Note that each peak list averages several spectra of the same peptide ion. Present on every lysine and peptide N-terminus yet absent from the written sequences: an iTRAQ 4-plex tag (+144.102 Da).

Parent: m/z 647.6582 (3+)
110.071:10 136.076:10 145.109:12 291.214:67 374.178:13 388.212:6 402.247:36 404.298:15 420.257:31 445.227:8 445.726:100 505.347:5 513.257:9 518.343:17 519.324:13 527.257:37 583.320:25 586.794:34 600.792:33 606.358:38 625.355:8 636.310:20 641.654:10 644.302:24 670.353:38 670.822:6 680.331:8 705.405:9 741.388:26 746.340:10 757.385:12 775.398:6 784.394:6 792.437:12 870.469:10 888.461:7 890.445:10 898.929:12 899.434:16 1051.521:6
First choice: NDEKDYFASYEK (prob. 99%)
PTMs: only the fixed ones | Chemical formula: C79[13C]9H129N18[15N]3O28 | Calculated mass: 1939.9529 Da | Stretches of unproven order: N1-D2, E3-K4
Explained peaks: 136.08 Y immonium | 145.11 whole tag | 291.21 y1 | 374.18 b2 | 388.21 b4 2+ | 402.25 y2-H2O | 420.26 y2 | 445.73 b5 2+ | 527.26 b6 2+ | 583.32 y3 | 600.79 b7 2+ | 636.31 b8 2+ | 641.65 precursor-H2O 3+ | 670.35 y4 | 670.82 b9-H2O 2+ | 680.33 internal EKDY | 741.39 y5 | 784.39 y10 2+ | 888.46 y6 | 890.45 b5 | 1051.52 y7

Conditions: Species: Plasmodium falciparum. Fragmented by HCD.